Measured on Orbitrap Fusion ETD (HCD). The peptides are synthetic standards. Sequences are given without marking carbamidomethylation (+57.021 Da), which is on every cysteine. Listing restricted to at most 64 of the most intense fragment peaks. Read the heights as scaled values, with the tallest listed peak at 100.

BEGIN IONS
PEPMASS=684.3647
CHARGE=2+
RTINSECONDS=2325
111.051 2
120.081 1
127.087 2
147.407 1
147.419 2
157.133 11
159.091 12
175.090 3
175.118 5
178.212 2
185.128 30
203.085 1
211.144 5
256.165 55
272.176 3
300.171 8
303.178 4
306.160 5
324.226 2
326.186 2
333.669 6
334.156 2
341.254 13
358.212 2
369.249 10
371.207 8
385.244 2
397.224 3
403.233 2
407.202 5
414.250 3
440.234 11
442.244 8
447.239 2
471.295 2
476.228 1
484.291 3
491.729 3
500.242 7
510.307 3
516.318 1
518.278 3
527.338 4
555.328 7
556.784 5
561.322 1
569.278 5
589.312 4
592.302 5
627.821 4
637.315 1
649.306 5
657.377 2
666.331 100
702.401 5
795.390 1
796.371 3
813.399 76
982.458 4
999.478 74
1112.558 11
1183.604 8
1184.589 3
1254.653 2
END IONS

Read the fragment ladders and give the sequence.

Since the precursor at m/z 684.3647 has charge 2+, its neutral mass is 1366.715 Da.

y series | from C-terminus | start H2O + H+ (19.018):
y1 175.118: +156.100 = R
y2 303.178: +128.060 = Q
y3 440.234: +137.056 = H
y4 569.278: +129.044 = E
y5 666.331: +97.053 = P
y6 813.399: +147.068 = F
y7 999.478: +186.079 = W
y8 1112.558: +113.080 = L/I
y9 1183.604: +71.046 = A
Subtracting the last y ion from MH+: 184.12 = tentatively A + L/I, order unknown

From a start of one proton (1.007), the b ions read from the N-terminal end:
b2 185.128: +184.121 = tentatively A + L/I, order unknown
b3 256.165: +71.037 = A
b4 369.249: +113.084 = L/I
b5 555.328: +186.079 = W
b6 702.401: +147.073 = F

These steps get as far as <184.121>ALWFPEHQR, leaving the gaps open. I and L are not distinguished.

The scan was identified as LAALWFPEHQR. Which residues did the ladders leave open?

- LA: calculated 184.121, observed 184.121
Peptide mass: 1366.715 Da (calculated).

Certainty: 99%
Fragment annotation:
* 120.081 = Imm-F
* 157.133 = a2
* 159.091 = Imm-W
* 175.118 = y1
* 185.128 = b2
* 256.165 = b3
* 272.176 = internal LW-CO
* 300.171 = internal LW
* 303.178 = y2
* 306.160 = internal WF-CO
* 333.669 = y5^2
* 334.156 = internal WF
* 341.254 = a4
* 369.249 = b4
* 371.207 = internal ALW
* 407.202 = y6^2
* 440.234 = y3
* 442.244 = internal AALW
* 447.239 = internal LWF
* 491.729 = y7-NH3^2
* 500.242 = y7^2
* 518.278 = internal ALWF
* 527.338 = a5
* 555.328 = b5
* 556.784 = y8^2
* 569.278 = y4
* 592.302 = y9^2
* 627.821 = y10^2
* 649.306 = y5-NH3
* 666.331 = y5
* 702.401 = b6
* 795.390 = y6-H2O
* 796.371 = y6-NH3
* 813.399 = y6
* 982.458 = y7-NH3
* 999.478 = y7
* 1112.558 = y8
* 1183.604 = y9
* 1184.589 = y9 isotope